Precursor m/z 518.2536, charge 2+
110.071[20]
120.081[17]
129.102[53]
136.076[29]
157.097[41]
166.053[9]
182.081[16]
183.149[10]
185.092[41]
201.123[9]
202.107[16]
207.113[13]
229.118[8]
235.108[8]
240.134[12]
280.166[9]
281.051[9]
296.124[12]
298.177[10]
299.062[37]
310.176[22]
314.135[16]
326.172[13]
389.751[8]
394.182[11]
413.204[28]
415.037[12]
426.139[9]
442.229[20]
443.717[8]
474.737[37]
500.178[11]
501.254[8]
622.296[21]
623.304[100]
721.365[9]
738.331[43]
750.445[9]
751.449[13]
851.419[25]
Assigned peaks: y1 +Y 182.08 | y2 +K 310.18 | y5 +PSE 623.30 | y6 +D 738.33 | y7 +I 851.42 | y8(2+) +P 474.74 | b2 +SP 185.09 | b3 +I 298.18 | b4 +D 413.20 | b3-H2O 280.17 | a2 157.10 | ID-CO internal 201.12 | ID internal 229.12 | PSE-H2O internal 296.12 | PSE internal 314.14 | PID internal 326.17 | PSEK internal 442.23 | imm(Y) 136.08
Putative peptide: SPIDPSEKY
Est. probability: 99%
Mods: none | Formula: C46H70N10O17 | Calculated monoisotopic mass: 1034.4920 Da | Intensity explained: 60% | Backbone bonds with an ion: 6 of 8 | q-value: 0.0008 | Taxon: Homo sapiens | Precursor neutral mass: 1034.493 Da

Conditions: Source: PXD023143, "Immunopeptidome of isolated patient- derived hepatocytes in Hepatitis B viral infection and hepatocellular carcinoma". Origin (species): Homo sapiens. Conditions of this sample: extract: HLA-I bound peptides (immunoprecipitation). Protease: none. Precursors were fragmented using HCD; instrument: Orbitrap Fusion Lumos.